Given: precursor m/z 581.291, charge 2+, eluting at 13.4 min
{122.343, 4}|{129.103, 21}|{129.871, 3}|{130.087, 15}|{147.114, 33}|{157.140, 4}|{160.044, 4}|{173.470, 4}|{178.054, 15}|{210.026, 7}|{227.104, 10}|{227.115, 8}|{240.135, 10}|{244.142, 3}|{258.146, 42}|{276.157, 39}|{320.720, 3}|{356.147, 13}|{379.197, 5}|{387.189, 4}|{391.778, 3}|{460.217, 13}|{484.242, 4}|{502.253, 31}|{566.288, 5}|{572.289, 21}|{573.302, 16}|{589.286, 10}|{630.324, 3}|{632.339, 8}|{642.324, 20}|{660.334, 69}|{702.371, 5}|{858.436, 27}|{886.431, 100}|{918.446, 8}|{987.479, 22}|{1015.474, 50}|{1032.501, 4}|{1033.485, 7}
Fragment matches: 147.114 [y1 +K]; 276.157 [y2 +E]; 502.253 [y4 +PE]; 589.286 [y5 +S]; 702.371 [y6 +L]; 918.446 [y8 +SE]; 244.142 [b2 +SR]; 460.217 [b4 +SE]; 573.302 [b5 +L]; 660.334 [b6 +S]; 379.197 [b7^2+ +P]; 886.431 [b8 +E]; 1015.474 [b9 +E]; 129.103 [y1-18]; 130.087 [y1-17]; 258.146 [y2-18]; 387.189 [y3-18]; 484.242 [y4-18]; 227.115 [b2-17]; 642.324 [b6-18]; 632.339 [a6]; 858.436 [a8]; 987.479 [a9]; 572.289 [p-18^2+]; 227.104 [int(PE)]; 356.147 [int(PEE)]
Possible sequences:
  SRSELSPEEK (firm, 99%)
Chemical formula: C47H80N14O20; Cleavages seen: 7 of 9; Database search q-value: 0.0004; Source protein: DNA-directed RNA polymerase subunit beta (rpoB, Q1Q128); Precursor neutral mass: 1160.567 Da; Order not fixed by the main ion series: S1-R2, S3-E4

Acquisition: The sample under study is from Candidatus Kuenenia stuttgartensis. The sample: run type: fraction series; strain: CSTR1; material: cell extract; extract: size exclusion fraction F4 (0.5 mL); fraction: F4. Protein digestion was performed with trypsin. Recorded with HCD fragmentation (instrument: Orbitrap Fusion).